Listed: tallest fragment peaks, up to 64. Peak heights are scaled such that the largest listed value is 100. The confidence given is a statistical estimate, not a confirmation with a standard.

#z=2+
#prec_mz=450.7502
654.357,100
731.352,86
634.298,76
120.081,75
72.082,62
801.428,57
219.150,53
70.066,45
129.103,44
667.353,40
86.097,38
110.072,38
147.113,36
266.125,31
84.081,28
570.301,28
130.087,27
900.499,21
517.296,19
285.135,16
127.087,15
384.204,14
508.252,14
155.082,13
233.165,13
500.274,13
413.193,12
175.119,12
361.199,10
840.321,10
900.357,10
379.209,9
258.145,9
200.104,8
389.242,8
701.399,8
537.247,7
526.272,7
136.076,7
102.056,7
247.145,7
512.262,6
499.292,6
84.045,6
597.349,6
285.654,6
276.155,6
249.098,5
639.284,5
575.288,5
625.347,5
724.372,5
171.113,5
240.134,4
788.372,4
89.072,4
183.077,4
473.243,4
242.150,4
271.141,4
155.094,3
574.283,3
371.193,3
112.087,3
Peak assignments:
147.11	y1 +K
276.16	y2 +E
389.24	y3 +L
517.30	y4 +Q
654.36	y5 +H
801.43	y6 +F
247.15	b2 +VF
384.20	b3 +H
512.26	b4 +Q
625.35	b5 +L
129.10	y1-H2O
130.09	y1-NH3
258.15	y2-H2O
499.29	y4-H2O
500.27	y4-NH3
219.15	a2
597.35	a5
900.50	precursor
242.15	internal QL
266.13	internal HQ
285.14	internal FH
371.19	internal QLE
379.21	internal HQL
413.19	internal FHQ
508.25	internal HQLE
72.08	imm. V
84.05	imm. E-H2O
84.08	imm. K-NH3
86.10	imm. L/I
102.06	imm. E
110.07	imm. H
120.08	imm. F
Top hit: VFHQLEK, almost certain
PTMs: none; Molecular formula: C42H65N11O11; Precursor error: -0.7 ppm; Bond coverage: 6 of 6; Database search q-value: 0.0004; Protein: Eukaryotic translation initiation factor 3 subunit E (INT6, A0A8S9A3I4); Location: 96-102; Organism: Sordaria macrospora; Residues whose order the peaks leave open: none

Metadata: The sample analysed here came from Sordaria macrospora. Sample details: material: mycelium; medium: Sordaria Westergaard's medium with 50 nM biotin and 40 mg/L arginine; time: 4 days growth; treatment: biotin boost 10 µM, 30 min; extract: biotin affinity purification (Strep-Tactin). Proteolysis was carried out with trypsin. Which instrument? Q Exactive HF. The software merged each recognised isotope cluster into one peak at charge 1.